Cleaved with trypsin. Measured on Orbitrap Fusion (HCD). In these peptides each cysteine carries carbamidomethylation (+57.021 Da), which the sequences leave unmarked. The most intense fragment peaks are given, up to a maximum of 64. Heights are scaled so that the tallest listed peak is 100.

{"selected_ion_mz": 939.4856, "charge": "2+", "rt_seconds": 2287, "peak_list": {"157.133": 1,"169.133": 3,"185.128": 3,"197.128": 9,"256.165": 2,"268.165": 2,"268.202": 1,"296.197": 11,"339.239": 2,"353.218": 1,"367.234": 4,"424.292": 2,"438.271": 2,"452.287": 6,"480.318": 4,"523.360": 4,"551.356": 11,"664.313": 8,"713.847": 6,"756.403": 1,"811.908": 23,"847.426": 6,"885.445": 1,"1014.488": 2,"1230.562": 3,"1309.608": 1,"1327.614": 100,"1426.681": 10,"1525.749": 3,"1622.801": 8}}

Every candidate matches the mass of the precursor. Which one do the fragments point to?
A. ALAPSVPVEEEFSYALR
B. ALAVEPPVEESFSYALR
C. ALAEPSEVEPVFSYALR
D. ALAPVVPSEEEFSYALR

It's D: ALAPVVPSEEEFSYALR. Match counts for b and y ions: 10 for A, 6 for B, 6 for C and 17 for D.

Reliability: 99%
Peak labels: 157.133 = a2 | 169.133 = PV-CO internal | 185.128 = b2 | 197.128 = PV internal | 256.165 = b3 | 268.165 = APV internal | 296.197 = PVV internal | 353.218 = b4 | 367.234 = APVV internal | 424.292 = a5 | 452.287 = b5 | 523.360 = a6 | 551.356 = b6 | 664.313 = y11++ | 713.847 = y12++ | 756.403 = y6 | 811.908 = y14++ | 847.426 = y15++ | 885.445 = y7 | 1014.488 = y8 | 1230.562 = y10 | 1309.608 = y11-H2O | 1327.614 = y11 | 1426.681 = y12 | 1525.749 = y13 | 1622.801 = y14